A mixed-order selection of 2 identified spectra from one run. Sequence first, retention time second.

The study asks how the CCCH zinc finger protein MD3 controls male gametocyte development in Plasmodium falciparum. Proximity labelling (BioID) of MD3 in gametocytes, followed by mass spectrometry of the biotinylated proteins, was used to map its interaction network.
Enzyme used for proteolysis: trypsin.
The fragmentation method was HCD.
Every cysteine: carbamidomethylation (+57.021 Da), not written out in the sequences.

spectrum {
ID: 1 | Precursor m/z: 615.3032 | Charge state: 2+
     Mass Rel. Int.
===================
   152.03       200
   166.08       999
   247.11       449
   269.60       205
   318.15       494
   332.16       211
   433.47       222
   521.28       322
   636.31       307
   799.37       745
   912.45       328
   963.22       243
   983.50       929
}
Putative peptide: VM[Oxidation]ALYDFQAR
ID confidence: firm
Assigned peaks:
  247.11 b2
  318.15 b3
  332.16 internal M[Oxidation]AL
  521.28 y4
  636.31 y5
  799.37 y6
  912.45 y7
  983.50 y8
RT (min): 29.8

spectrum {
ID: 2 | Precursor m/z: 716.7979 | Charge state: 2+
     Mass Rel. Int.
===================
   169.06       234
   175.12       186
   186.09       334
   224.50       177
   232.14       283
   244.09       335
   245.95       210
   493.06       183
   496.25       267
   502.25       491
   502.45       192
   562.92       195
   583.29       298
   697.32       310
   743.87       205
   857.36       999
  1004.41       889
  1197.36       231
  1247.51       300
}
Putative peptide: GQDQFCNSTYGR
ID confidence: firm
Assigned peaks:
  169.06 b2-NH3
  175.12 y1
  186.09 b2
  232.14 y2
  244.09 internal QD
  496.25 y4
  583.29 y5
  697.32 y6
  857.36 y7
  1004.41 y8
  1247.51 y10
RT (min): 18.5